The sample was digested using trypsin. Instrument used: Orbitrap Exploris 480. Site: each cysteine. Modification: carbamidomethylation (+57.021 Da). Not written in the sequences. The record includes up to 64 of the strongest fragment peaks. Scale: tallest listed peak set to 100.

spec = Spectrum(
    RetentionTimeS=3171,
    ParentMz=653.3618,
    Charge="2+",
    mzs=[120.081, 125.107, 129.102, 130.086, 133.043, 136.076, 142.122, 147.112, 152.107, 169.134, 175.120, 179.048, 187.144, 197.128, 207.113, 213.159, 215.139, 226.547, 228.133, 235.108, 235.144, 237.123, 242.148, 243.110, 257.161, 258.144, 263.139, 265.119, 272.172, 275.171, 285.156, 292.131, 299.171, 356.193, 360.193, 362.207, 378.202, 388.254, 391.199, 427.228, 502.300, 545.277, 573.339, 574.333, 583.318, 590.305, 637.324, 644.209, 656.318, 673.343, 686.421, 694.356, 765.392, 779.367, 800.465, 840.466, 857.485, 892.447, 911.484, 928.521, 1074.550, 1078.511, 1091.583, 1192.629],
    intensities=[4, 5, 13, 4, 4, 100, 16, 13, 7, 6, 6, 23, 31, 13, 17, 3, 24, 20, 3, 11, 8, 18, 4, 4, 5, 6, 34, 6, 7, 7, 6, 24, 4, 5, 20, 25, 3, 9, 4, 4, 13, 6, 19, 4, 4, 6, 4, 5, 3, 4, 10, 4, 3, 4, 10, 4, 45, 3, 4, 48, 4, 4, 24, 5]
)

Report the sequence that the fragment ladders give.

Precursor (2+) at m/z 653.3618: neutral mass 1304.709 Da.

y series from the C-terminal end, starting value H2O + H+ (19.018):
y1 147.112: +128.094 = K
y2 275.171: +128.059 = Q
y3 388.254: +113.083 = L/I
y4 502.300: +114.046 = N
y5 573.339: +71.039 = A
y6 686.421: +113.082 = L/I
y7 800.465: +114.044 = N
y8 857.485: +57.020 = G
y9 928.521: +71.036 = A
y10 1091.583: +163.062 = Y
y11 1192.629: +101.046 = T
MH+ minus the last y ion: 113.09 = L/I

Series: b; read from: N-terminus; start: a proton (1.007):
b2 215.139: +214.132 = a gap consistent with L/I + T
b3 378.202: +163.063 = Y

The spectrum is assigned to LTYAGNLANLQK, calculated mass 1304.709 Da. These steps cannot tell L from I.

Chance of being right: 99%
Annotated peaks: y1-H2O+ 129.102, y1-NH3+ 130.086, immonium Y 136.076, y1+ 147.112, a2+ 187.144, b2-H2O+ 197.128, internal YA-CO 207.113, b2+ 215.139, internal YA 235.108, internal TY-CO 237.123, internal LQ 242.148, internal AGN 243.110, y2-H2O+ 257.161, y2-NH3+ 258.144, internal TY 265.119, y2+ 275.171, internal YAG 292.131, internal NLA 299.171, internal NLQ 356.193, b3-H2O+ 360.193, b3+ 378.202, y3+ 388.254, internal ANLQ 427.228, y4+ 502.300, y5+ 573.339, y6+ 686.421, y7+ 800.465, y8-NH3+ 840.466, y8+ 857.485, y9-NH3+ 911.484, y9+ 928.521, y10-NH3+ 1074.550, y10+ 1091.583, y11+ 1192.629
Apparently also in the isolation window: LNGEIFVNDER (2+), giving y1+ 175.120, b2+ 228.133, b3+ 285.156, y6+ 779.367, y7+ 892.447, y9+ 1078.511